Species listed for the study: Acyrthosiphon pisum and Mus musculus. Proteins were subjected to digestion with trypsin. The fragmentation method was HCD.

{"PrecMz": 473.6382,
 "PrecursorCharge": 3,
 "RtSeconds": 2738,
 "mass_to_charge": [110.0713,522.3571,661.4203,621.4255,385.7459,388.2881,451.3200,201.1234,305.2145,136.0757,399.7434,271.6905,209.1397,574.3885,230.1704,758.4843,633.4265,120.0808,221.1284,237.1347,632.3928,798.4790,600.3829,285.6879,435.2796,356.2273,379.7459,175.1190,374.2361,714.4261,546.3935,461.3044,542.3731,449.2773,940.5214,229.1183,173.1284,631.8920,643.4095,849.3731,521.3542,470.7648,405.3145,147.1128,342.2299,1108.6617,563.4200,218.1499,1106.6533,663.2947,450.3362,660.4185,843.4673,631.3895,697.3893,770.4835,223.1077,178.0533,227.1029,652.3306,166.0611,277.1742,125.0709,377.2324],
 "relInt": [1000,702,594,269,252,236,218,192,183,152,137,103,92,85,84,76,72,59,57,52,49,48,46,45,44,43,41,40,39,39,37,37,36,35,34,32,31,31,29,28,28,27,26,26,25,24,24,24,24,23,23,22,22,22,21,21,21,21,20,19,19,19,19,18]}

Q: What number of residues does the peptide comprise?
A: A total of 7 residues.

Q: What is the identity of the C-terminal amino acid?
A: Lysine, symbol K.

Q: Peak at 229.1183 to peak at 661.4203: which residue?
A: The match is lysine (K) with a TMTpro tag: gap 432.3020, residue mass 432.3021.

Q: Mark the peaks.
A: y(1) +K[+304.2071] at 451.3200, y(2) +A at 522.3571, y(3) +V at 621.4255, y(4) +H at 758.4843, y(4)++ at 379.7459, b(2) +DL at 229.1183, b(3) +K[+304.2071] at 661.4203, b(4) +H at 798.4790, b(4)++ at 399.7434, b(5)++ +V at 449.2773, b(3)-H2O at 643.4095, a(2) at 201.1234, a(3) at 633.4265, a(4) at 770.4835, internal HV-CO at 209.1397, internal HV at 237.1347, internal LK[+304.2071] at 546.3935, immonium H at 110.0713, intact tag at 305.2145

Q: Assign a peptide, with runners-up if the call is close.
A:
1. DLK[+304.2071]HVAK[+304.2071] 0.98

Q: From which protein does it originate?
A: T-complex protein 1 subunit alpha (Tcp1, P11983, Mus musculus), residues 315 to 321.

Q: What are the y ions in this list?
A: y1, y2, y3 and y4.